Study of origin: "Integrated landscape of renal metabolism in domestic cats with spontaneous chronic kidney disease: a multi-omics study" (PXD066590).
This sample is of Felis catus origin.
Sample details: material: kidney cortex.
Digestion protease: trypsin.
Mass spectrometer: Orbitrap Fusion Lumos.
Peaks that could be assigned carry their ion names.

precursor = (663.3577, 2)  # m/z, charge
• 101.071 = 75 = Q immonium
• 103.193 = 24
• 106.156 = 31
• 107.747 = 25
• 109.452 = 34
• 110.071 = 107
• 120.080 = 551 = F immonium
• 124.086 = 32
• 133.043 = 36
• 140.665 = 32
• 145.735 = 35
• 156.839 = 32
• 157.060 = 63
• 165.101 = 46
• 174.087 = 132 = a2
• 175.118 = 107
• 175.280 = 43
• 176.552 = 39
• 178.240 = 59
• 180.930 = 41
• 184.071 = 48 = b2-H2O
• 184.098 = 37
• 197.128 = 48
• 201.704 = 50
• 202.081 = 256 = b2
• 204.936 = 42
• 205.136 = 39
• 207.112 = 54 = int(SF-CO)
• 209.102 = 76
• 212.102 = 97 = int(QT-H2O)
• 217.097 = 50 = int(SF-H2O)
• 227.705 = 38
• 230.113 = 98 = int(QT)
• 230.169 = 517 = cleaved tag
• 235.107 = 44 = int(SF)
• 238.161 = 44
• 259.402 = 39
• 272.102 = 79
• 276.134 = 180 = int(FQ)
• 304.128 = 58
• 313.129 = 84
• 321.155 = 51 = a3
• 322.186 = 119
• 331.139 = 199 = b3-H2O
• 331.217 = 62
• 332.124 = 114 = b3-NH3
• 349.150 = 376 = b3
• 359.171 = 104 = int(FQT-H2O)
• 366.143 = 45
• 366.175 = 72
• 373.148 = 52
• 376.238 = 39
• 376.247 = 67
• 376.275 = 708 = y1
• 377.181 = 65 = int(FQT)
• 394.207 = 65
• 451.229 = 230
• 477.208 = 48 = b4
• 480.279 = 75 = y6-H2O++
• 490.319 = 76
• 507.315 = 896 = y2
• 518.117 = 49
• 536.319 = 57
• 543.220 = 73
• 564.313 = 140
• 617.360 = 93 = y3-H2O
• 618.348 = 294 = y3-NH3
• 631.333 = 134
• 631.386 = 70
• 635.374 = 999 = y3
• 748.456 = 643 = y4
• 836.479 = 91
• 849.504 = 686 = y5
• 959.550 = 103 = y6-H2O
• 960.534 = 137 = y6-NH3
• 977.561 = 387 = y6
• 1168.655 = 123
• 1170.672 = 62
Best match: NSFQTLQMK(+229.16) (confidence 99%)
PTMs: a TMT 6/10/11-plex tag on K9
Formula: C55[13C]4H97N14[15N]O17S
Error: -0.3 ppm
Matched intensity: 73%
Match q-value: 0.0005
Observed mass: 1324.701 Da
Residues the ladder does not order: N1-S2